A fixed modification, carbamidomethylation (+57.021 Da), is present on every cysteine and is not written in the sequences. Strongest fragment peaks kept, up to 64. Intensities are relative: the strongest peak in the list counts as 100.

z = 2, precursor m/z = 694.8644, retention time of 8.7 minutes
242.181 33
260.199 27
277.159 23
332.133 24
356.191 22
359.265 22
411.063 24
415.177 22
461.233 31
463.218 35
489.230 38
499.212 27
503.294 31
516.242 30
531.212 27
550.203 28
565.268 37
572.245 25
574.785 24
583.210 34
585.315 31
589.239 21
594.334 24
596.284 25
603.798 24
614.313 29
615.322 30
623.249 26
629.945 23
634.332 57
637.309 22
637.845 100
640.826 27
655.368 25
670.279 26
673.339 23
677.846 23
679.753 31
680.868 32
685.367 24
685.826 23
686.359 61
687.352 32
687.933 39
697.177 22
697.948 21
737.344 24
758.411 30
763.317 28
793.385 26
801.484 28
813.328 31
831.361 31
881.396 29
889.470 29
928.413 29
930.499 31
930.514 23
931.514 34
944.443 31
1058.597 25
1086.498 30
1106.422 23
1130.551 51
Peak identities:
y2: 260.199
y3: 359.265
y7: 801.484
y8: 930.514
y10^2: 594.334
y11^2: 637.845
b10^2: 565.268
b7-17: 813.328
b8-18^2: 463.218
precursor-17^2: 686.359
int(NQL): 356.191
Proposed peptide: NSEKENQLSVIK - 0.98
Modified residues: none
Mass error: -11.8 ppm
Bond coverage: 6 of 11
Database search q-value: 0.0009
Precursor neutral mass: 1387.714 Da

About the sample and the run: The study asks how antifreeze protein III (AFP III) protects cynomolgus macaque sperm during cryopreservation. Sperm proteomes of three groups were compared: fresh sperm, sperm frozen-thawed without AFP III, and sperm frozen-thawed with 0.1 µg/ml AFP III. Conditions of this sample: organism: Macaca fascicularis; material: sperm. The peptides result from digestion with trypsin. Mass spectrometer: timsTOF Pro.